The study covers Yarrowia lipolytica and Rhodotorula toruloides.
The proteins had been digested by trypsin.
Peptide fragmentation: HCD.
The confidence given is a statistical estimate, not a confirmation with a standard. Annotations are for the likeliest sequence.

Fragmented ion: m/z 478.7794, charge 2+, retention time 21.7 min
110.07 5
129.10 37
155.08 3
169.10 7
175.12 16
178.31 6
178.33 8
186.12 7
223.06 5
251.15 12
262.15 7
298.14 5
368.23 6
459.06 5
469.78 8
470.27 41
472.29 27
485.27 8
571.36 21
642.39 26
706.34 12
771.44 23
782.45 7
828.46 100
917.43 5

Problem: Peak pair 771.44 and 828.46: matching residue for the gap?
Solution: With a residue mass of 57.02, glycine (G) matches the gap of 57.02.

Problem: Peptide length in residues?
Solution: The peptide has 9 residues.

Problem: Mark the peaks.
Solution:
- y8, 828.46
- p-NH3^2, 470.27
- y4, 472.29
- y6, 642.39
- y7, 771.44
- y5, 571.36
- y1, 175.12
- b5, 485.27
- p-H2O^2, 469.78
- b2, 186.12
- b8, 782.45
- b2-NH3, 169.10
- y3-NH3, 368.23
- b3-NH3, 298.14

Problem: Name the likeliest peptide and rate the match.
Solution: KGEAVSPLR (confident, 99%)

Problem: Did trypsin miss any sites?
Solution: missed=1; after K1.

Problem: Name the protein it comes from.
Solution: Sperm nuclear basic protein PL-I isoform PLIb (FGENESH: predicted gene_1.677, A0A0K3CCE6, Rhodotorula toruloides), residues 52 to 60.